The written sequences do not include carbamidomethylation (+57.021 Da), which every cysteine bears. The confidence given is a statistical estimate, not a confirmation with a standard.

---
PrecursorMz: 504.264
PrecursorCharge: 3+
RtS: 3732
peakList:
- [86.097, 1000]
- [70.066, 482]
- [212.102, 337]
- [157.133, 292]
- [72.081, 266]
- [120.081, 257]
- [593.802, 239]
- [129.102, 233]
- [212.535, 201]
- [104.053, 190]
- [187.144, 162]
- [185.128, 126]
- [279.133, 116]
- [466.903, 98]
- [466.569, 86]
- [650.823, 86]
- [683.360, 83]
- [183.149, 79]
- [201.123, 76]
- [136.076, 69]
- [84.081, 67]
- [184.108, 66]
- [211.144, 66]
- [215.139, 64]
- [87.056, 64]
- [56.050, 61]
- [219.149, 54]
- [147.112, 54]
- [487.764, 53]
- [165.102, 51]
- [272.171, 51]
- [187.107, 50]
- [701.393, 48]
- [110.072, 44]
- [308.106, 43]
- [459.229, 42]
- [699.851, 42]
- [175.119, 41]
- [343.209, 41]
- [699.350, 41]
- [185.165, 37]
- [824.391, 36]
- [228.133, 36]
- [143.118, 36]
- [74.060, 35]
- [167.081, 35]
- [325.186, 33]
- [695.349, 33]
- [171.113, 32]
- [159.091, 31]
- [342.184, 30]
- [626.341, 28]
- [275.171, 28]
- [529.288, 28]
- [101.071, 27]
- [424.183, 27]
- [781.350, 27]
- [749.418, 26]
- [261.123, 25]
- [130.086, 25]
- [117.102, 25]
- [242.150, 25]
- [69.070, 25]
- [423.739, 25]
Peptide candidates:
1. IPNPDYKGPWAPR: 0.99
Chemical formula: C71H103N19O18
Monoisotopic mass: 1509.7728 Da
Matched intensity: 46%
Bond coverage: 10 of 12
Protein match: Calnexin (CNE1, J9VLH0)
Organism: Cryptococcus neoformans
Measured neutral mass: 1509.770 Da
Residues whose order the peaks leave open: P4-D5, Y6-K7
Ion assignments: y1 at 175.119 | y2 at 272.171 | y3 at 343.209 | y4 at 529.288 | y5 at 626.341 | y6 at 683.360 | y6^2 at 342.184 | y8^2 at 487.764 | y10^2 at 593.802 | y11^2 at 650.823 | y12^2 at 699.350 | y12^3 at 466.569 | b2 at 211.144 | b3 at 325.186 | a2 at 183.149 | internal-PNPD at 424.183 | Imm-P at 70.066 | Imm-K-NH3 at 84.081 | Imm-L/I at 86.097 | Imm-N at 87.056 | Imm-Y at 136.076 | Imm-W at 159.091 | y12^3 13C at 466.903 | y12^2 13C at 699.851

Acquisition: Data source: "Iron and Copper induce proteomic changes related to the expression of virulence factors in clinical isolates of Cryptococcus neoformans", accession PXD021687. Sample species: Cryptococcus neoformans VNI. Enzymatic digestion was performed using trypsin. The mass spectrometer used for acquisition was Q Exactive HF.